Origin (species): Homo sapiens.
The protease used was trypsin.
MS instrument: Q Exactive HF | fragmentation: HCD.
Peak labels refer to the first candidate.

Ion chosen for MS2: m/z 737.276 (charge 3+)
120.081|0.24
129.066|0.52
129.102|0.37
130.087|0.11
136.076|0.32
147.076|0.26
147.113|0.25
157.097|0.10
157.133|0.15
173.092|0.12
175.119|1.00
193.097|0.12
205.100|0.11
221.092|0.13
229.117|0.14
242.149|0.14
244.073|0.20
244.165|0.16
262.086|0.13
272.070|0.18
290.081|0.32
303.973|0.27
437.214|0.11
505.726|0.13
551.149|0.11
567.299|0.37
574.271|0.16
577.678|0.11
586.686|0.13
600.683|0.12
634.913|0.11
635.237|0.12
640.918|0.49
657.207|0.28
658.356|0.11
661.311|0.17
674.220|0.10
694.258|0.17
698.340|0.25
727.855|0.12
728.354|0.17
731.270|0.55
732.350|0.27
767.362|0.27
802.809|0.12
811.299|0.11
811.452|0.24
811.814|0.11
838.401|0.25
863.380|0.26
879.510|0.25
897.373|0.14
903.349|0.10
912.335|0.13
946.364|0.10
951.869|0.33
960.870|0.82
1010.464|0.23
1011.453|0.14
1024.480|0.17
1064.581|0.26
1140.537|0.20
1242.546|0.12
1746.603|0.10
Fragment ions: 175.119 is y1; 960.870 is y17^2; 731.270 is precursor-H2O^3; 640.918 is y17^3; 951.869 is y17-H2O^2; 290.081 is b2; 732.350 is y6; 863.380 is y7; 120.081 is immonium F; 1010.464 is y8; 272.070 is b2-H2O; 661.311 is y5; 694.258 is y18^3; 574.271 is y4; 262.086 is a2; 505.726 is y8^2; 912.335 is y16^2; 802.809 is y14-NH3^2; 811.299 is y14^2; 437.214 is y3; 903.349 is y16-H2O^2
Best match: EC[Carbamidomethyl]PSDEC[Carbamidomethyl]GAGVFMASHFDR, carrying a calcium ion in place of two protons (+37.947 Da) at an undetermined site
Certainty: fairly high
Alternative assignments: none close
Protein match: Ubiquitin-ribosomal protein eS31 fusion protein (RPS27A, P62979); Taxon: Homo sapiens